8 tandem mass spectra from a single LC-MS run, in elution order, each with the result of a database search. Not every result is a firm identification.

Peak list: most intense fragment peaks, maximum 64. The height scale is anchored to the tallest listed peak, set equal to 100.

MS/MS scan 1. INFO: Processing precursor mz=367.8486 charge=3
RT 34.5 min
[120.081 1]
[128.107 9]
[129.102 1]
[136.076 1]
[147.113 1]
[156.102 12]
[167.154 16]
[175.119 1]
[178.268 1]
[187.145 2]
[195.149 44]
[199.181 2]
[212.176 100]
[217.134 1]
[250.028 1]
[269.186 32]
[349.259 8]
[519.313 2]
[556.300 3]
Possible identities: {"GQPFDPHFR at M+1": "unlikely"}
Measured neutral mass: 1100.524 Da (M+1 peak)
Fragment annotation:
[120.081 1] (immonium F)
[128.107 9] (?)
[129.102 1] (?)
[136.076 1] (?)
[147.113 1] (?)
[156.102 12] (?)
[167.154 16] (?)
[175.119 1] (y1)
[178.268 1] (?)
[187.145 2] (?)
[195.149 44] (?)
[199.181 2] (?)
[212.176 100] (?)
[217.134 1] (?)
[250.028 1] (?)
[269.186 32] (?)
[349.259 8] (?)
[519.313 2] (?)
[556.300 3] (y4)

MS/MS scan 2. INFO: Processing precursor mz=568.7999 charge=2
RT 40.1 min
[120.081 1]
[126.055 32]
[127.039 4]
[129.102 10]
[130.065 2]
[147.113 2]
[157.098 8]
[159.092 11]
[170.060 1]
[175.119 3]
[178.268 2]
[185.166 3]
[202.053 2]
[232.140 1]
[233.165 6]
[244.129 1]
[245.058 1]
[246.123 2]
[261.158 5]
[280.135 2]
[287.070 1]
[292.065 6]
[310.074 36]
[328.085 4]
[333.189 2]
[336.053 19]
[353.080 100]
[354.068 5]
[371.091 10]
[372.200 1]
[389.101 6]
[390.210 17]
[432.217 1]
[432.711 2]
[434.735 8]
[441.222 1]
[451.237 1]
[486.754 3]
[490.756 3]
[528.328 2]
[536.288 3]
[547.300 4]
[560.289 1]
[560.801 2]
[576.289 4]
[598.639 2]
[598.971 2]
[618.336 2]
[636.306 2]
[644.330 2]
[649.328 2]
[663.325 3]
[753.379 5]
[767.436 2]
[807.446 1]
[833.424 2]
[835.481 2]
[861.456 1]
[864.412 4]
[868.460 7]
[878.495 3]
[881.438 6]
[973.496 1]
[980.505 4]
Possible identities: {"[Carbamyl]-IVQDAYKEK": "possible"}
Measured neutral mass: 1135.585 Da
Fragment annotation:
[120.081 1] (?)
[126.055 32] (?)
[127.039 4] (?)
[129.102 10] (a1)
[130.065 2] (?)
[147.113 2] (y1)
[157.098 8] (b1)
[159.092 11] (?)
[170.060 1] (?)
[175.119 3] (?)
[178.268 2] (?)
[185.166 3] (?)
[202.053 2] (?)
[232.140 1] (?)
[233.165 6] (?)
[244.129 1] (?)
[245.058 1] (?)
[246.123 2] (?)
[261.158 5] (?)
[280.135 2] (?)
[287.070 1] (?)
[292.065 6] (?)
[310.074 36] (?)
[328.085 4] (?)
[333.189 2] (?)
[336.053 19] (?)
[353.080 100] (?)
[354.068 5] (?)
[371.091 10] (?)
[372.200 1] (?)
[389.101 6] (?)
[390.210 17] (?)
[432.217 1] (y7-H2O++)
[432.711 2] (y7-NH3++)
[434.735 8] (?)
[441.222 1] (y7++)
[451.237 1] (?)
[486.754 3] (?)
[490.756 3] (y8++)
[528.328 2] (?)
[536.288 3] (?)
[547.300 4] (?)
[560.289 1] (p-NH3++)
[560.801 2] (?)
[576.289 4] (?)
[598.639 2] (?)
[598.971 2] (?)
[618.336 2] (?)
[636.306 2] (?)
[644.330 2] (?)
[649.328 2] (?)
[663.325 3] (?)
[753.379 5] (y6)
[767.436 2] (?)
[807.446 1] (?)
[833.424 2] (?)
[835.481 2] (?)
[861.456 1] (?)
[864.412 4] (y7-NH3)
[868.460 7] (?)
[878.495 3] (?)
[881.438 6] (y7)
[973.496 1] (?)
[980.505 4] (y8)

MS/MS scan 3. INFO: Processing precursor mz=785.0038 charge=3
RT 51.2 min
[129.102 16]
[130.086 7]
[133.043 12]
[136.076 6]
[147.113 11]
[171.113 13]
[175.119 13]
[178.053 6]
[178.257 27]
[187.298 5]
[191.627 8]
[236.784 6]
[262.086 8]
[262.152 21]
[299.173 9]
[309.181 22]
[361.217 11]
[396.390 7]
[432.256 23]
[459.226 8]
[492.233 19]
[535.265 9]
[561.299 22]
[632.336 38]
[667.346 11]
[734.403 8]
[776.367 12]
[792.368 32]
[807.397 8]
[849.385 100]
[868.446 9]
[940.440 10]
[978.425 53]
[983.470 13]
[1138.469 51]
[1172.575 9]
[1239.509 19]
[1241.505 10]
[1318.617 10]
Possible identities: {"PK[Carbamyl]HEFSVDMTC[Carbamidomethyl]EGC[Carbamidomethyl]AEAVSR": "likely", "[Carbamyl]-PKHEFSVDMTC[Carbamidomethyl]EGC[Carbamidomethyl]AEAVSR": "unlikely"}
Same sequence; the site is what is uncertain.
Protein: Copper transport protein ATOX1 (Atox1, O08997); Residues: 2-21; Organism: Mus musculus; Measured neutral mass: 2351.990 Da
Fragment annotation (first sequence):
[129.102 16] (?)
[130.086 7] (?)
[133.043 12] (immonium C(cam))
[136.076 6] (?)
[147.113 11] (?)
[171.113 13] (AV internal)
[175.119 13] (y1)
[178.053 6] (?)
[178.257 27] (?)
[187.298 5] (?)
[191.627 8] (?)
[236.784 6] (?)
[262.086 8] (TC[Carbamidomethyl] internal)
[262.152 21] (y2)
[299.173 9] (?)
[309.181 22] (?)
[361.217 11] (y3)
[396.390 7] (?)
[432.256 23] (y4)
[459.226 8] (?)
[492.233 19] (b8++)
[535.265 9] (b4)
[561.299 22] (y5)
[632.336 38] (y6)
[667.346 11] (?)
[734.403 8] (?)
[776.367 12] (?)
[792.368 32] (y7)
[807.397 8] (?)
[849.385 100] (y8)
[868.446 9] (?)
[940.440 10] (?)
[978.425 53] (y9)
[983.470 13] (b8)
[1138.469 51] (y10)
[1172.575 9] (?)
[1239.509 19] (y11)
[1241.505 10] (?)
[1318.617 10] (?)

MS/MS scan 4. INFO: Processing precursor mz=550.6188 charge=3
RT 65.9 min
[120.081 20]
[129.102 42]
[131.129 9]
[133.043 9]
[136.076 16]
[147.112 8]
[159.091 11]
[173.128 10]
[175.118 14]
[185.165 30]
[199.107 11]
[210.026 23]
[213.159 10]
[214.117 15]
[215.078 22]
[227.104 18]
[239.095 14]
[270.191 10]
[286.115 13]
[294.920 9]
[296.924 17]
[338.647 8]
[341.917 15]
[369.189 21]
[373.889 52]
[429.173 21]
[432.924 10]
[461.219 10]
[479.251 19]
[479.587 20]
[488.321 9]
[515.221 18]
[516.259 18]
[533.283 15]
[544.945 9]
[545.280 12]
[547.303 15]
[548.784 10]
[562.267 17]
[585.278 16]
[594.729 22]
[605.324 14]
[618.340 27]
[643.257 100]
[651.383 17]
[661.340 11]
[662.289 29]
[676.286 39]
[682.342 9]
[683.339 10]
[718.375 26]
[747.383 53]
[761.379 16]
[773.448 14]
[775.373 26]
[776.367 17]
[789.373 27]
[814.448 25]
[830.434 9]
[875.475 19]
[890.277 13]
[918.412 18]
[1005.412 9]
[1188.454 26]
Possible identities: {"[Carbamyl]-AREDFIKEAMQIR": "possible"}
Measured neutral mass: 1648.835 Da
Fragment annotation:
[120.081 20] (immonium F)
[129.102 42] (?)
[131.129 9] (?)
[133.043 9] (?)
[136.076 16] (?)
[147.112 8] (?)
[159.091 11] (?)
[173.128 10] (?)
[175.118 14] (y1)
[185.165 30] (?)
[199.107 11] (?)
[210.026 23] (?)
[213.159 10] (?)
[214.117 15] (?)
[215.078 22] (?)
[227.104 18] (?)
[239.095 14] (?)
[270.191 10] (y2-H2O)
[286.115 13] (?)
[294.920 9] (?)
[296.924 17] (?)
[338.647 8] (?)
[341.917 15] (?)
[369.189 21] (?)
[373.889 52] (?)
[429.173 21] (?)
[432.924 10] (?)
[461.219 10] (?)
[479.251 19] (?)
[479.587 20] (?)
[488.321 9] (?)
[515.221 18] (b4)
[516.259 18] (?)
[533.283 15] (?)
[544.945 9] (p-NH3+++)
[545.280 12] (p-NH3+++ M+1)
[547.303 15] (y4)
[548.784 10] (?)
[562.267 17] (?)
[585.278 16] (?)
[594.729 22] (?)
[605.324 14] (?)
[618.340 27] (y5)
[643.257 100] (?)
[651.383 17] (?)
[661.340 11] (?)
[662.289 29] (b5)
[676.286 39] (?)
[682.342 9] (?)
[683.339 10] (?)
[718.375 26] (?)
[747.383 53] (y6)
[761.379 16] (?)
[773.448 14] (?)
[775.373 26] (b6)
[776.367 17] (?)
[789.373 27] (?)
[814.448 25] (?)
[830.434 9] (?)
[875.475 19] (y7)
[890.277 13] (?)
[918.412 18] (?)
[1005.412 9] (?)
[1188.454 26] (?)

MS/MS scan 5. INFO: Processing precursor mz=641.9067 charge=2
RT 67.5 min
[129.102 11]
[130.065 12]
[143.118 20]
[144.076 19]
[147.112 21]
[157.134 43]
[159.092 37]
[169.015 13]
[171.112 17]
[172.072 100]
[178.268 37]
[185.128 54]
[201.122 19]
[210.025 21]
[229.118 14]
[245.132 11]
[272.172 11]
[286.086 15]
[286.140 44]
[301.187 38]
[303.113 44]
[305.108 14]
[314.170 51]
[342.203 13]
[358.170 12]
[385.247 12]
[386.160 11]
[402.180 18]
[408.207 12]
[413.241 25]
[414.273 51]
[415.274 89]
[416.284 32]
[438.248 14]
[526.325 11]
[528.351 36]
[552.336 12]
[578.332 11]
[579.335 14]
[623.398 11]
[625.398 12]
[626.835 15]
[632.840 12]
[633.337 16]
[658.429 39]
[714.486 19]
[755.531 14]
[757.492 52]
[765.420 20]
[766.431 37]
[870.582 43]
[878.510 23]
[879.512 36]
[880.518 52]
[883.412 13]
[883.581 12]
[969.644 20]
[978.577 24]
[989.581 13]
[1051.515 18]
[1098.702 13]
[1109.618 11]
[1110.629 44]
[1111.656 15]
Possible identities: {"ALEVLVAK[Carbamyl]GLVK": "probable"}
Molecular formula: C59H107N15O16; Mass error: -2.5 ppm; Explained intensity: 28%; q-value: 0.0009; Protein: Aldo-keto reductase family 1 member A1 (Akr1a1, Q9JII6); Residues: 146-157; Organism: Mus musculus; Measured neutral mass: 1281.799 Da
Fragment annotation:
[129.102 11] (y1-H2O)
[130.065 12] (?)
[143.118 20] (?)
[144.076 19] (?)
[147.112 21] (y1)
[157.134 43] (a2)
[159.092 37] (?)
[169.015 13] (?)
[171.112 17] (?)
[172.072 100] (?)
[178.268 37] (?)
[185.128 54] (b2)
[201.122 19] (?)
[210.025 21] (?)
[229.118 14] (?)
[245.132 11] (?)
[272.172 11] (?)
[286.086 15] (?)
[286.140 44] (?)
[301.187 38] (?)
[303.113 44] (?)
[305.108 14] (?)
[314.170 51] (b3)
[342.203 13] (LEV internal)
[358.170 12] (?)
[385.247 12] (a4)
[386.160 11] (?)
[402.180 18] (?)
[408.207 12] (?)
[413.241 25] (b4)
[414.273 51] (?)
[415.274 89] (?)
[416.284 32] (y4)
[438.248 14] (?)
[526.325 11] (b5)
[528.351 36] (?)
[552.336 12] (?)
[578.332 11] (?)
[579.335 14] (?)
[623.398 11] (?)
[625.398 12] (b6)
[626.835 15] (?)
[632.840 12] (?)
[633.337 16] (?)
[658.429 39] (y6)
[714.486 19] (?)
[755.531 14] (?)
[757.492 52] (y7)
[765.420 20] (?)
[766.431 37] (?)
[870.582 43] (y8)
[878.510 23] (?)
[879.512 36] (?)
[880.518 52] (?)
[883.412 13] (?)
[883.581 12] (?)
[969.644 20] (y9)
[978.577 24] (?)
[989.581 13] (?)
[1051.515 18] (?)
[1098.702 13] (y10)
[1109.618 11] (?)
[1110.629 44] (?)
[1111.656 15] (?)

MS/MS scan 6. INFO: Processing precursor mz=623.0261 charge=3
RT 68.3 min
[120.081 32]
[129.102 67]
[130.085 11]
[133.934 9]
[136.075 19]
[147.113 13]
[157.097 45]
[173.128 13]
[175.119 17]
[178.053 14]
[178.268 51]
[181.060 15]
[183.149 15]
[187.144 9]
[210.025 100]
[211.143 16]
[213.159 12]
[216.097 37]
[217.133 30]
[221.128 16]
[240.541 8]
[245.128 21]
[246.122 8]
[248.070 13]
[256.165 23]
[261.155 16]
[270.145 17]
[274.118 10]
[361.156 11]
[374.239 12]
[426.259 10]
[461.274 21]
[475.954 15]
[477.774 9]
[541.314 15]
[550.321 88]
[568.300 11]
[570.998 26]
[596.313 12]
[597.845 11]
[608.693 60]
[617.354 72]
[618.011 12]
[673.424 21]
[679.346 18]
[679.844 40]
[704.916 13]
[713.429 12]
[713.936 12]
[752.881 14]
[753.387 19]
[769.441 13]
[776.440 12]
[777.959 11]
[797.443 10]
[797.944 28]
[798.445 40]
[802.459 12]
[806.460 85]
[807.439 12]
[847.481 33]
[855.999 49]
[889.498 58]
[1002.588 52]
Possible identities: {"[Carbamyl]-IVGELTGFRPVRPQVR": "unlikely"}
Measured neutral mass: 1866.056 Da
Fragment annotation:
[120.081 32] (immonium F)
[129.102 67] (a1)
[130.085 11] (?)
[133.934 9] (?)
[136.075 19] (?)
[147.113 13] (?)
[157.097 45] (b1)
[173.128 13] (?)
[175.119 17] (y1)
[178.053 14] (?)
[178.268 51] (?)
[181.060 15] (?)
[183.149 15] (?)
[187.144 9] (?)
[210.025 100] (?)
[211.143 16] (?)
[213.159 12] (?)
[216.097 37] (?)
[217.133 30] (?)
[221.128 16] (?)
[240.541 8] (?)
[245.128 21] (?)
[246.122 8] (?)
[248.070 13] (?)
[256.165 23] (b2)
[261.155 16] (?)
[270.145 17] (?)
[274.118 10] (?)
[361.156 11] (?)
[374.239 12] (?)
[426.259 10] (y7++)
[461.274 21] (?)
[475.954 15] (?)
[477.774 9] (?)
[541.314 15] (?)
[550.321 88] (?)
[568.300 11] (?)
[570.998 26] (y15+++)
[596.313 12] (?)
[597.845 11] (b11-H2O++)
[608.693 60] (?)
[617.354 72] (p-NH3+++)
[618.011 12] (?)
[673.424 21] (?)
[679.346 18] (?)
[679.844 40] (?)
[704.916 13] (y12-NH3++)
[713.429 12] (y12++)
[713.936 12] (y12++ M+1)
[752.881 14] (?)
[753.387 19] (?)
[769.441 13] (y13-NH3++)
[776.440 12] (?)
[777.959 11] (y13++)
[797.443 10] (b14++)
[797.944 28] (y14-NH3++)
[798.445 40] (y14-NH3++ M+1)
[802.459 12] (?)
[806.460 85] (y14++)
[807.439 12] (?)
[847.481 33] (y15-NH3++)
[855.999 49] (y15++)
[889.498 58] (?)
[1002.588 52] (?)

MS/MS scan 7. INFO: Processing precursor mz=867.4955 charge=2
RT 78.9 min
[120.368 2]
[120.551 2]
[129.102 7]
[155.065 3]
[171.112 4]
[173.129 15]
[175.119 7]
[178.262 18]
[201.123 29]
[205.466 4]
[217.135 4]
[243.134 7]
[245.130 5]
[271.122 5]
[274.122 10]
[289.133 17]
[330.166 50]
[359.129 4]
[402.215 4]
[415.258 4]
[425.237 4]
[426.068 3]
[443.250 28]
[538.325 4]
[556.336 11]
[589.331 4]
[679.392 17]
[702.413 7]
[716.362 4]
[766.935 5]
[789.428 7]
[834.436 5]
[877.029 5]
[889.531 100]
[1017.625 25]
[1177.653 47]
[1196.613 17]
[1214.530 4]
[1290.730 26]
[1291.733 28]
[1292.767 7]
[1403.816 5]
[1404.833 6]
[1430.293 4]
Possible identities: {"SLEILC[Carbamidomethyl]KPIPFFLR at M+1": "confident"}
Molecular formula: C83H133N19O19S; Explained intensity: 81%; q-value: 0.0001; Protein: Large ribosomal subunit protein uL15m (Mrpl15, Q9CPR5); Residues: 182-195; Organism: Mus musculus; Measured neutral mass: 1732.976 Da (M+1 peak)
Fragment annotation:
[120.368 2] (?)
[120.551 2] (?)
[129.102 7] (?)
[155.065 3] (?)
[171.112 4] (?)
[173.129 15] (a2)
[175.119 7] (y1)
[178.262 18] (?)
[201.123 29] (b2)
[205.466 4] (?)
[217.135 4] (PF-CO internal)
[243.134 7] (LE internal)
[245.130 5] (PF internal)
[271.122 5] (?)
[274.122 10] (LC[Carbamidomethyl] internal)
[289.133 17] (C[Carbamidomethyl]K internal)
[330.166 50] (b3)
[359.129 4] (?)
[402.215 4] (LC[Carbamidomethyl]K internal)
[415.258 4] (a4)
[425.237 4] (b4-H2O)
[426.068 3] (?)
[443.250 28] (b4)
[538.325 4] (b5-H2O)
[556.336 11] (b5)
[589.331 4] (y9++)
[679.392 17] (y5)
[702.413 7] (y11++)
[716.362 4] (b6)
[766.935 5] (y12++)
[789.428 7] (?)
[834.436 5] (?)
[877.029 5] (?)
[889.531 100] (y7)
[1017.625 25] (y8)
[1177.653 47] (y9)
[1196.613 17] (?)
[1214.530 4] (?)
[1290.730 26] (y10)
[1291.733 28] (y10 M+1)
[1292.767 7] (?)
[1403.816 5] (y11)
[1404.833 6] (?)
[1430.293 4] (?)

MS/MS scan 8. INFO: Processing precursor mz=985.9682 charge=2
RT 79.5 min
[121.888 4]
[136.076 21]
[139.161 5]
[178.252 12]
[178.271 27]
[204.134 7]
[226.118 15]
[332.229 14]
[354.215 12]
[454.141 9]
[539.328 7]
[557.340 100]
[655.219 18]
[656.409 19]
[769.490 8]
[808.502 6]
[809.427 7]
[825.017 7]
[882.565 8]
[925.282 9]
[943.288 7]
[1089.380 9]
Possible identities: {"C[Pyro-carbamidomethyl]FYNSDGDFLIVPQKGK": "likely"}
Measured neutral mass: 1969.922 Da
Fragment annotation:
[121.888 4] (?)
[136.076 21] (immonium Y)
[139.161 5] (?)
[178.252 12] (?)
[178.271 27] (?)
[204.134 7] (y2)
[226.118 15] (PQ internal)
[332.229 14] (y3)
[354.215 12] (PQK internal)
[454.141 9] (b3)
[539.328 7] (?)
[557.340 100] (y5)
[655.219 18] (b5)
[656.409 19] (y6)
[769.490 8] (y7)
[808.502 6] (?)
[809.427 7] (?)
[825.017 7] (?)
[882.565 8] (?)
[925.282 9] (?)
[943.288 7] (?)
[1089.380 9] (?)

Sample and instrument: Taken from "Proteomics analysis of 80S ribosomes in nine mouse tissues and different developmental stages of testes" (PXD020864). The sample was obtained from Mus musculus. Experimental condition: material: kidney; time: adult; extract: 80S ribosome (monosome) proteins. Proteolytic enzyme: trypsin. Instrument: Orbitrap Fusion Lumos; fragmentation: HCD.